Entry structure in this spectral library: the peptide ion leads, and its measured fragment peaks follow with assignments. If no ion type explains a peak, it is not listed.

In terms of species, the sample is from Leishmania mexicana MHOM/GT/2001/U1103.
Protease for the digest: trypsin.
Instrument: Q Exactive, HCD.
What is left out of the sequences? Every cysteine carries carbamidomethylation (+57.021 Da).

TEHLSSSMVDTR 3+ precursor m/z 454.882
189.087	3	internal DT-CO
199.072	1	internal DT-H2O
203.103	2	a2
217.082	2	internal DT
223.155	4	internal HL-CO
249.099	3	internal EH-H2O
251.150	8	internal HL
259.140	7	y2-NH3
267.109	4	internal EH
276.167	100	y2
338.182	2	internal HLS
350.147	5	b3-H2O
368.156	29	b3
374.167	2	y3-NH3
380.193	2	internal EHL
391.193	25	y3
453.245	5	a4
481.241	10	b4
490.262	23	y4
550.265	3	b5-H2O
568.275	6	b5
621.302	8	y5
637.296	4	b6-H2O
655.303	2	b6
708.334	3	y6
724.328	8	b7-H2O
742.336	3	b7
Est. probability: 99%

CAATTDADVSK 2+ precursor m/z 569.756
187.070	4	internal DA
204.080	100	a2
216.135	8	y2-H2O
217.081	8	internal TD
232.075	43	b2
234.144	33	y2
302.097	12	internal DAD
303.112	37	b3
318.127	3	internal TTD
333.213	19	y3
389.168	3	internal ATTD
403.146	14	internal TDAD
448.238	10	y4
519.278	16	y5
634.302	12	y6
735.352	16	y7
836.405	18	y8
889.419	8	y9-H2O
907.431	24	y9
978.475	7	y10
Est. probability: 99%

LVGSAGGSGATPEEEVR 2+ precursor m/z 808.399
185.165	64	a2
186.088	3	internal AGG
198.087	19	internal GSA-H2O
199.108	3	internal TP
213.159	33	b2
216.098	12	internal GSA
226.119	9	internal VGS-H2O
227.102	3	internal PE
244.129	8	internal VGS
257.160	3	y2-NH3
270.181	16	b3
273.120	8	internal GSAG
274.187	34	y2
327.168	3	internal GATP
339.202	3	b4-H2O
356.148	10	internal PEE
357.213	3	b4
403.232	13	y3
485.190	9	internal PEEE
532.273	23	y4
584.257	4	internal PEEEV
661.317	3	y5
741.338	15	y6-NH3
758.367	100	y6
859.414	40	y7
930.452	20	y8
987.474	62	y9
1074.507	31	y10
1131.531	36	y11
1170.547	4	y12-H2O
1188.547	100	y12
1259.585	46	y13
1346.611	10	y14
1385.617	7	y15-H2O
1403.645	68	y15
Est. probability: 99%

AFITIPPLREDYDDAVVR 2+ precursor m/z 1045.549
187.145	4	internal IT-CO
191.118	20	a2
197.129	10	internal IT-H2O
215.139	15	internal IT
219.112	39	b2
257.160	14	y2-NH3
274.188	4	y2
332.197	26	b3
415.233	66	b4-H2O
433.244	38	b4
444.293	100	y4
528.318	13	b5-H2O
559.318	60	y5
708.369	4	internal PPLRED
764.377	10	y13-NH3^2
772.889	14	y13^2
837.407	45	y7
952.440	8	y8
1253.695	33	b11
1527.742	60	y13-NH3
1531.783	41	b13
1544.760	10	y13
1646.810	47	b14
1717.849	5	b15
1816.911	5	b16
1887.977	9	a17
1915.998	7	b17
Est. probability: 99%